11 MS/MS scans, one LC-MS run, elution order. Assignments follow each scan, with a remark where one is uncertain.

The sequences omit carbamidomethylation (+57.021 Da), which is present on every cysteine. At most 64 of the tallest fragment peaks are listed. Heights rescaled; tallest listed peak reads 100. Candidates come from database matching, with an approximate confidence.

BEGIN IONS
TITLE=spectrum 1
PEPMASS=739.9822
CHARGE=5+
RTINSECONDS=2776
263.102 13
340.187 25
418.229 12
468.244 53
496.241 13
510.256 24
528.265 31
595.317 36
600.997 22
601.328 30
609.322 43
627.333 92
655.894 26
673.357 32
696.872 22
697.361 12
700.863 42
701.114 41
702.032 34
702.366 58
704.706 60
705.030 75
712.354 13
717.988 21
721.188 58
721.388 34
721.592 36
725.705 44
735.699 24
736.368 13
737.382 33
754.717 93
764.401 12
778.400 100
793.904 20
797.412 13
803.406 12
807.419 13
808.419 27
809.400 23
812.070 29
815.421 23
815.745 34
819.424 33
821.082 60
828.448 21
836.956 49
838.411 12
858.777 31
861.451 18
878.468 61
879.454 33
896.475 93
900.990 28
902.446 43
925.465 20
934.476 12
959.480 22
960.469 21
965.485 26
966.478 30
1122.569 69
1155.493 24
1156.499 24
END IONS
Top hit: TPETVVPTAPELQASASTDQPVTSEPTSRTTRGRK
Match confidence: 90%
Also possible: none
Protein match: Mediator of DNA damage checkpoint protein 1 (MDC1, Q14676)
Peak identities: 340.19 PEL internal, 468.24 PELQ internal, 496.24 PTAPE internal, 510.26 b5-18, 528.27 b5, 601.00 y16^3+, 601.33 y16^3+ 13C, 609.32 b6-18, 627.33 b6, 702.03 y19^3+, 702.37 y19^3+ 13C, 725.71 y20^3+, 736.37 p-18^5+, 754.72 y21^3+, 778.40 y22^3+, 807.42 b8-18, 821.08 y23^3+, 828.45 y15-17^2+, 836.96 y15^2+, 858.78 y24^3+, 878.47 b9-18, 896.48 b9, 900.99 y16^2+, 1122.57 b11

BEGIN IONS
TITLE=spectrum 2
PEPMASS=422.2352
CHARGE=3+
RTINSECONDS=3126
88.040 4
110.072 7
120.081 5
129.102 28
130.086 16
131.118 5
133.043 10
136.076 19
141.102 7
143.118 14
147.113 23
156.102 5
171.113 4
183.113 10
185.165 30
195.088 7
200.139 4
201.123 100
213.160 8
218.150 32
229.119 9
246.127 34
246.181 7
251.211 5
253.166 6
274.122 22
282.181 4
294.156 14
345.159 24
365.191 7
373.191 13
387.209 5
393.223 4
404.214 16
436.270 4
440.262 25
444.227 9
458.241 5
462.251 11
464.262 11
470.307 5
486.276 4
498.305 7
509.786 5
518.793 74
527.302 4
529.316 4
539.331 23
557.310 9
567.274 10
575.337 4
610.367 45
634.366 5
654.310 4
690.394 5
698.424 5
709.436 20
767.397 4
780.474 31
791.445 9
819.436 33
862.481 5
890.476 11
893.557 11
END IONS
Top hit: DLLRLSYGEAK
Match confidence: 99%
Also possible: none
Protein match: Double-stranded RNA-specific adenosine deaminase (ADAR, P55265)
Peak identities: 88.04 a1, 129.10 y1-18, 130.09 y1-17, 136.08 Imm-Y, 147.11 y1, 200.14 y2-18, 201.12 a2, 218.15 y2, 229.12 b2, 404.21 y4, 462.25 y8^2+, 470.31 a4, 498.31 b4, 509.79 y9-18^2+, 518.79 y9^2+, 567.27 y5, 575.34 y10^2+, 654.31 y6, 698.42 b6, 767.40 y7
Likely also present: VLCLAVAVGHVK/3 at m/z 422.59, with 213.16 b2, 246.18 y2, 373.19 b3, 440.26 y4, 486.28 b4, 539.33 y5, 557.31 b5, 610.37 y6, 709.44 y7, 780.47 y8, 893.56 y9

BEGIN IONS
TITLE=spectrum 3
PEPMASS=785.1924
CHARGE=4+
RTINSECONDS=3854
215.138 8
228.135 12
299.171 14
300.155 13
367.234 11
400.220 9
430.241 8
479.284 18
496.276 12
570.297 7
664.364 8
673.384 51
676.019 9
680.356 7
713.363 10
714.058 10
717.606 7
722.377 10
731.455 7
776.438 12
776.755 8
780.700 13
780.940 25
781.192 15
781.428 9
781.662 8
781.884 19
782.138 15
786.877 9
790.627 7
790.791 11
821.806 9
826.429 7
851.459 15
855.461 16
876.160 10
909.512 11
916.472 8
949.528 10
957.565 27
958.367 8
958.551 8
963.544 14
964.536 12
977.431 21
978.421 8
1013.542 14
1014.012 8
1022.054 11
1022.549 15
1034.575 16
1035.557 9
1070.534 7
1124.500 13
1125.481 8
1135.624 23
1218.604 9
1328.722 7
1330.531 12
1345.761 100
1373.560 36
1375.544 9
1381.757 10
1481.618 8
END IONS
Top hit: QVAITGQLGVKPQTGNSIPLTATNFRIQGK
Match confidence: 90%
Also possible: none
Protein match: Nuclear factor related to kappa-B-binding protein (NFRKB, Q6P4R8)
Peak identities: 215.14 IT internal, 228.14 b2, 299.17 b3, 400.22 ITGQ internal, 496.28 b5-17, 673.38 y12^2+, 776.44 y22^3+, 780.94 p-17^4+, 781.19 p-17^4+ 13C, 851.46 b9-17, 963.54 y8, 1013.54 y19-17^2+, 1022.05 y19^2+, 1022.55 y19^2+ 13C, 1034.58 y9, 1135.62 y10, 1345.76 y12

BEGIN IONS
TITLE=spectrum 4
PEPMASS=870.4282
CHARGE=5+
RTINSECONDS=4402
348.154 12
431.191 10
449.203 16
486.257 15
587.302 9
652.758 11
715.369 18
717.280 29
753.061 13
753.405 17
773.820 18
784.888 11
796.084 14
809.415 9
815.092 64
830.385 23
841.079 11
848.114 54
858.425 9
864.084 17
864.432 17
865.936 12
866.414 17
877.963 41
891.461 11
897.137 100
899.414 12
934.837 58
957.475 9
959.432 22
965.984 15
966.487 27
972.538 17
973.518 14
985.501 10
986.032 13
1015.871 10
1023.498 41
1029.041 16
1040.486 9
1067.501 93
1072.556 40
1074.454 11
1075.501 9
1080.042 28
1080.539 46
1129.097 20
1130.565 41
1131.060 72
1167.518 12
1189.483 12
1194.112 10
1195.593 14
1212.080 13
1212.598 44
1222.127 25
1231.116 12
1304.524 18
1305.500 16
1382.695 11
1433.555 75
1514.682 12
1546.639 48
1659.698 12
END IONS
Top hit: KVEETQDEDDDELIFVGEISSSKPAISNILNRGHSSSSSK
Match confidence: 90%
Also possible: none
Protein match: Zinc finger protein 280C (ZNF280C, Q8ND82)
Peak identities: 486.26 b4, 587.30 b5, 652.76 b11^2+, 715.37 b6, 717.28 b12^2+, 753.06 y22^3+, 773.82 b13^2+, 796.08 y23^3+, 815.09 y24^3+, 830.39 b7, 848.11 y25^3+, 877.96 y17^2+, 897.14 y26^3+, 934.84 y27^3+, 959.43 b8, 972.54 y28^3+, 1029.04 y20^2+, 1072.56 y21^2+, 1074.45 b9, 1129.10 y22^2+, 1130.57 y32^3+, 1189.48 b10, 1222.13 y24^2+, 1304.52 b11, 1433.56 b12, 1546.64 b13, 1659.70 b14

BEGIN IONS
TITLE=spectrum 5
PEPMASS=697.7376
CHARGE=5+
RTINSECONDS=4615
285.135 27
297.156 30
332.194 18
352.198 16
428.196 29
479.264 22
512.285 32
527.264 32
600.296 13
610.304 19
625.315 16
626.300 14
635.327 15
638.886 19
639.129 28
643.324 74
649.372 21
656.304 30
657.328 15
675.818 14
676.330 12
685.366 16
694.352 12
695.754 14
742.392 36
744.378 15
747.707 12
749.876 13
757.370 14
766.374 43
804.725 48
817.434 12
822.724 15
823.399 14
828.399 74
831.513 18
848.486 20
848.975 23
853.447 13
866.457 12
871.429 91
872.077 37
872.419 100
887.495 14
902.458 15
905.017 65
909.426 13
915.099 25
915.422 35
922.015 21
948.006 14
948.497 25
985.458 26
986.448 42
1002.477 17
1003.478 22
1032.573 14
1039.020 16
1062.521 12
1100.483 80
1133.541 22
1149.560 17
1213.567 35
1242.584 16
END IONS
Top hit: SKPGAAMVEMADGYAVDRAITHLNNN[Deamidated]FMFGQK
Match confidence: 75%
Also possible: SKPGAAMVEMADGYAVDRAITHLNN[Deamidated]NFMFGQK 15%; SKPGAAMVEMADGYAVDRAITHLN[Deamidated]NNFMFGQK 5%
Too few site-determining ions to place the modification firmly.
Protein match: Heterogeneous nuclear ribonucleoprotein L (HNRNPL, P14866)
Peak identities (first sequence): 297.16 PGAA internal, 332.19 y3, 352.20 b4-18, 428.20 y7-17^2+, 479.26 y4, 512.29 b6, 527.26 PGAAMV internal, 610.30 y5, 625.32 b7-18, 626.30 b7-17, 643.32 b7, 675.82 y11^2+, 742.39 b8, 757.37 y6, 766.37 y20^3+, 804.73 y21^3+, 828.40 y22^3+, 871.43 b9, 872.08 y23^3+, 872.42 y23^3+ 13C, 915.10 y24^3+, 985.46 b10-17, 986.45 y8, 1002.48 b10, 1039.02 y18^2+, 1100.48 y9, 1213.57 y10

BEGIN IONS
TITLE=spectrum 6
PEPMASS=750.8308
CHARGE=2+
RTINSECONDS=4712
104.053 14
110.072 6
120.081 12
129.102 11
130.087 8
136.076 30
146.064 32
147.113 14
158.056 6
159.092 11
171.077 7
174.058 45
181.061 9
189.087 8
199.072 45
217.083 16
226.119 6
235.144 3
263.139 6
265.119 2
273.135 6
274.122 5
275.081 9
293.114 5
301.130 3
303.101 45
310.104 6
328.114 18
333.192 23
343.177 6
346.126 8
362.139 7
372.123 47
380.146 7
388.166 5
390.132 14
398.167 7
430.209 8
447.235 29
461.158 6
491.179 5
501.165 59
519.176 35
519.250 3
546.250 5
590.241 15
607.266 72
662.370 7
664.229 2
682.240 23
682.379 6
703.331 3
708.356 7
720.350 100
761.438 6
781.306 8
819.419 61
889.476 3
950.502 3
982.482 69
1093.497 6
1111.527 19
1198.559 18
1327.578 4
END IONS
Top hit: [Acetyl]-MESEYVLCNWK
Match confidence: 99%
Also possible: none
Protein match: PWWP domain-containing DNA repair factor 3B (PWWP3B, Q5H9M0)
Peak identities: 104.05 Imm-M, 129.10 y1-18, 130.09 y1-17, 136.08 Imm-Y, 146.06 a1, 147.11 y1, 159.09 Imm-W, 174.06 b1, 189.09 ES-28 internal, 199.07 ES-18 internal, 217.08 ES internal, 235.14 YV-28 internal, 263.14 YV internal, 265.12 EY-28 internal, 273.14 NW-28 internal, 274.12 LC internal, 275.08 CN internal, 293.11 EY internal, 301.13 NW internal, 303.10 b2, 328.11 ESE-18 internal, 333.19 y2, 346.13 ESE internal, 362.14 a3, 372.12 b3-18, 380.15 SEY internal, 388.17 LCN internal, 390.13 b3, 430.21 y3-17, 447.24 y3, 461.16 CNW internal, 491.18 a4, 501.17 b4-18, 519.18 b4, 590.24 y4-17, 607.27 y4, 664.23 b5-18, 682.24 b5, 703.33 y5-17, 720.35 y5, 781.31 b6, 819.42 y6, 982.48 y7, 1111.53 y8, 1198.56 y9

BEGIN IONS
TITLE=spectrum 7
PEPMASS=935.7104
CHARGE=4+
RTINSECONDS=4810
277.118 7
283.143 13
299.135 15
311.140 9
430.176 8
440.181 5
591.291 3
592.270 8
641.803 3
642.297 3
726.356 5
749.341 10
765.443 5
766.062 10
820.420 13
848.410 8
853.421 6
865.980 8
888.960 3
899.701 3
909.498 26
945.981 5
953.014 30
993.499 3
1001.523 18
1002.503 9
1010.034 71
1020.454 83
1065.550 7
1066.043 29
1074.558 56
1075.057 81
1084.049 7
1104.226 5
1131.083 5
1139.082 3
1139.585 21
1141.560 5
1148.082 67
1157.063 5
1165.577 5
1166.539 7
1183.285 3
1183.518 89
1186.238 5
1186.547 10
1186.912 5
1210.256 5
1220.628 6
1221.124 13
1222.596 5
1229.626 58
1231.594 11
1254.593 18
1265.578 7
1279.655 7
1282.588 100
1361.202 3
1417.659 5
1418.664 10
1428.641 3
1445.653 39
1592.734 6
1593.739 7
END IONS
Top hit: [Acetyl]-AANMYRVGDYVYFENSSSNPYLVRRIEELNK
Match confidence: 90%
Also possible: none
Protein match: Metastasis-associated protein MTA2 (MTA2, O94776)
Peak identities: 277.12 FE internal, 283.14 YF-28 internal, 299.14 b3, 311.14 YF internal, 430.18 b4, 440.18 YFE internal, 592.27 b10^2+, 641.80 b11^2+, 749.34 b6, 765.44 y12^2+, 820.42 a7, 848.41 b7, 865.98 y14^2+, 909.50 y15^2+, 953.01 y16^2+, 1001.52 y17-17^2+, 1010.03 y17^2+, 1020.45 b9, 1065.55 y18-18^2+, 1066.04 y18-17^2+, 1074.56 y18^2+, 1075.06 y18^2+ 13C, 1104.23 y27^3+, 1139.08 y19-18^2+, 1139.59 y19-17^2+, 1148.08 y19^2+, 1183.52 b10, 1220.63 y20-18^2+, 1221.12 y20-17^2+, 1229.63 y20^2+, 1254.59 a11, 1265.58 b11-17, 1282.59 b11, 1417.66 a12, 1428.64 b12-17, 1445.65 b12, 1592.73 b13, 1593.74 b13 13C

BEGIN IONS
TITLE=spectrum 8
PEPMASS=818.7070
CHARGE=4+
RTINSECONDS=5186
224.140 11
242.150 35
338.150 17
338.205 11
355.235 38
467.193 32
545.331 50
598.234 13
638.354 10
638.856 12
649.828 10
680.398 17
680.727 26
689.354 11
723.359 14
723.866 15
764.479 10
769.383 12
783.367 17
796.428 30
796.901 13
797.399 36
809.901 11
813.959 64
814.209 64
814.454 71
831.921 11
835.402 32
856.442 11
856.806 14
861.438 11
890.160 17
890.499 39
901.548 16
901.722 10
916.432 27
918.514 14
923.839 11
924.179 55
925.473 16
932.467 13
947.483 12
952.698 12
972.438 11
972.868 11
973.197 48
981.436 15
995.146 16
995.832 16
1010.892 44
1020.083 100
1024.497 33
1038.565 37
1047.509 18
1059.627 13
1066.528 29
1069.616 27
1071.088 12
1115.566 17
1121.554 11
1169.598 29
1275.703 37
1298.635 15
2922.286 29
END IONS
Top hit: QLIFTTSDNLVPGRIQIVTDSASVERLLGK picked at isotope +1
Match confidence: 85%
Also possible: another sequence or form 15%
Protein match: Nuclear receptor subfamily 2 group C member 2 (NR2C2, P49116)
Peak identities: 224.14 b2-18, 242.15 b2, 338.21 b3-17, 355.24 b3, 638.35 y12^2+, 638.86 y12^2+ 13C, 680.40 y19^3+, 680.73 y19^3+ 13C, 813.96 p-18^4+, 814.21 p-17^4+, 814.45 p-17^4+ 13C, 890.16 y25^3+, 890.50 y25^3+ 13C, 901.55 y8, 923.84 y26^3+, 924.18 y26^3+ 13C, 972.87 y27^3+, 973.20 y27^3+ 13C, 1020.08 y19^2+, 1059.63 y10, 1069.62 y20^2+, 1115.57 b10-18, 1275.70 y12

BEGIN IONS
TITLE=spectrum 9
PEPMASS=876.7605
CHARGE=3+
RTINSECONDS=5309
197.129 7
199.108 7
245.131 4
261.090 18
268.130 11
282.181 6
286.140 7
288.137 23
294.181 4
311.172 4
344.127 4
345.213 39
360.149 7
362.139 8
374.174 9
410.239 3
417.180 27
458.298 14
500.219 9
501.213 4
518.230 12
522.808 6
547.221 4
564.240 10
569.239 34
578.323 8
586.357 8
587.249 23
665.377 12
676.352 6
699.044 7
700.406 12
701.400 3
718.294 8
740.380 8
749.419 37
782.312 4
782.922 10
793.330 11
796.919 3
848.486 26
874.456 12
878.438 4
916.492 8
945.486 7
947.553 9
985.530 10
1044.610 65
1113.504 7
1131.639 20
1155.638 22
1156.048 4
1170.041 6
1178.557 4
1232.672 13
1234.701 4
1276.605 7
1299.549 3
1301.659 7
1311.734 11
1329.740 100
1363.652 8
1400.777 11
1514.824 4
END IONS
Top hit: [Carbamyl]-LMETSMGFSSNAPTSPVVYQLPTK
Match confidence: 99%
Also possible: none
Protein match: MAX gene-associated protein (MGA, Q8IWI9)
Peak identities: 197.13 PV internal, 199.11 PT internal, 261.09 ME internal, 268.13 PTS-18 internal, 286.14 PTS internal, 288.14 b2, 344.13 MET-18 internal, 345.21 y3, 360.15 SSNA internal, 362.14 MET internal, 417.18 b3, 458.30 y4, 500.22 b4-18, 518.23 b4, 522.81 y9^2+, 586.36 y5, 587.25 b5-18, 665.38 y12^2+, 700.41 PVVYQL internal, 718.29 b6-18, 749.42 y6, 793.33 b7, 848.49 y7, 947.55 y8, 1044.61 y9, 1131.64 y10, 1299.55 b12, 1311.73 y12-18, 1329.74 y12, 1400.78 y13, 1514.82 y14

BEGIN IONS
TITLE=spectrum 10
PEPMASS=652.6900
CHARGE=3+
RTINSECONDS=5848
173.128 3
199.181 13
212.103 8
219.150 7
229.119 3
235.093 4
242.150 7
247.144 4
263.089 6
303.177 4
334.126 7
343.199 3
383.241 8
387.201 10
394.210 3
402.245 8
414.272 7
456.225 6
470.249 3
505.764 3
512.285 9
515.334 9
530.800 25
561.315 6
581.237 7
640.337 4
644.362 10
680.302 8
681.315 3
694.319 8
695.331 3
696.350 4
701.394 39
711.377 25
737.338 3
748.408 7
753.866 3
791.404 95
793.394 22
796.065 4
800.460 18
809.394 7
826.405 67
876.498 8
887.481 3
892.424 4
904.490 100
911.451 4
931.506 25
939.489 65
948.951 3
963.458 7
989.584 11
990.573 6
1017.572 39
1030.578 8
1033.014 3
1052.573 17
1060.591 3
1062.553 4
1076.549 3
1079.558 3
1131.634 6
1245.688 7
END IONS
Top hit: [Carbamyl]-FRTLTELILDAQEHVK
Match confidence: 99%
Also possible: none
Protein match: Nucleolar transcription factor 1 (UBTF, P17480)
Peak identities: 229.12 LD internal, 383.24 y3, 387.20 b6-18^2+, 470.25 y8^2+, 512.29 y4, 561.32 b4, 640.34 y5, 711.38 y6, 791.40 b6, 826.41 y7, 876.50 a7, 904.49 b7, 939.49 y8, 989.58 a8, 1017.57 b8, 1052.57 y9, 1245.69 b10

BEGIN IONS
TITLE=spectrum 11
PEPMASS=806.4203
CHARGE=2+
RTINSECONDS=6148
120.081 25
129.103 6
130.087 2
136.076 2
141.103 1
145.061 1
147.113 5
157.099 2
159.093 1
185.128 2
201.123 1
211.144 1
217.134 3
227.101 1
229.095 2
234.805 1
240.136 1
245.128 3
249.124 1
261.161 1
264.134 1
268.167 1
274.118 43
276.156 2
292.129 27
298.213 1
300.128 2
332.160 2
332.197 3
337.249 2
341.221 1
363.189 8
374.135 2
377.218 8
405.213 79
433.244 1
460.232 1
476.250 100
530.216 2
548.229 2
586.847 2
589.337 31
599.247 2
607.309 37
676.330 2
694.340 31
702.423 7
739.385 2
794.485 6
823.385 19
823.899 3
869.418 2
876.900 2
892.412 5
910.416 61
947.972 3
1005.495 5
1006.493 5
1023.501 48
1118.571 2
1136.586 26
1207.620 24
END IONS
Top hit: [Carbamyl]-TFLAILSESPFSEK
Match confidence: 99%
Also possible: none
Protein match: Zinc finger and SCAN domain-containing protein 20 (ZSCAN20, P17040)
Peak identities: 120.08 Imm-F, 129.10 y1-18, 130.09 y1-17, 145.06 b1, 147.11 y1, 185.13 LA internal, 201.12 LS internal, 217.13 PF-28 internal, 245.13 PF internal, 261.16 FL internal, 264.13 a2, 274.12 b2-18, 276.16 y2, 292.13 b2, 298.21 LAI internal, 332.16 SPF internal, 332.20 FLA internal, 363.19 y3, 377.22 a3, 405.21 b3, 476.25 b4, 589.34 b5, 607.31 y5, 676.33 y6-18, 694.34 y6, 702.42 b6, 823.39 y7, 892.41 y8-18, 910.42 y8, 1005.50 y9-18, 1006.49 y9-18 13C, 1023.50 y9, 1118.57 y10-18, 1136.59 y10, 1207.62 y11

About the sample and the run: The sample under study is from Homo sapiens. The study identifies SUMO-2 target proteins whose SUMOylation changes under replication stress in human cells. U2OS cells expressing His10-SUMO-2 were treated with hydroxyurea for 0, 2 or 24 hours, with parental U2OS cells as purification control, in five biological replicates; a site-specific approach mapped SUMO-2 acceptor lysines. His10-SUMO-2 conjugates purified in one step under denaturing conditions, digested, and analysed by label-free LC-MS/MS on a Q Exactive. Protein cleavage by trypsin. These are HCD spectra.